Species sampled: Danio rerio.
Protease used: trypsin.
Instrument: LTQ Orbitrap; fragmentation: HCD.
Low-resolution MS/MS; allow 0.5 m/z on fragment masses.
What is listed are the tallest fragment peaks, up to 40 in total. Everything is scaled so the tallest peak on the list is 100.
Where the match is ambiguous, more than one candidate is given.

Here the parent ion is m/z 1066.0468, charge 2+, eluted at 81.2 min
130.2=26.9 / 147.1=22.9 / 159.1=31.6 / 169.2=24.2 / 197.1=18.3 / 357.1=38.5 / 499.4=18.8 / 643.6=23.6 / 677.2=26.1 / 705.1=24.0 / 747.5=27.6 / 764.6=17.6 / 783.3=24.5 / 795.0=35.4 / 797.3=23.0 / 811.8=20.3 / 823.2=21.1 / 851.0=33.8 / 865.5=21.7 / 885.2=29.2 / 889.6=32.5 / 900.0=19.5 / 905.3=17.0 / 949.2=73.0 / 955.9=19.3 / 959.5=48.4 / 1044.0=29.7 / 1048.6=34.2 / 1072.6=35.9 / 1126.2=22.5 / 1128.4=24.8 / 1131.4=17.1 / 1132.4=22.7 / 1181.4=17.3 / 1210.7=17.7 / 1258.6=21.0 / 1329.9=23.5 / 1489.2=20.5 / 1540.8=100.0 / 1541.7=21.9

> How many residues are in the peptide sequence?
The peptide is 19 residues long.

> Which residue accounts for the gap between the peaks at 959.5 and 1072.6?
The two peaks differ by 113.1; this matches leucine or isoleucine (L/I), residue mass 113.1.

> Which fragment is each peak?
y14 at 1540.8, y17++ at 949.2, y8 at 959.5, y9 at 1072.6, y15++ at 851.0, y1-NH3 at 130.2, y12 at 1329.9, y1 at 147.1, y14 iso1 at 1541.7, y11 at 1258.6

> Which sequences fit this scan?
AYPVC(cam)PNASVIVQENTQLK [confident]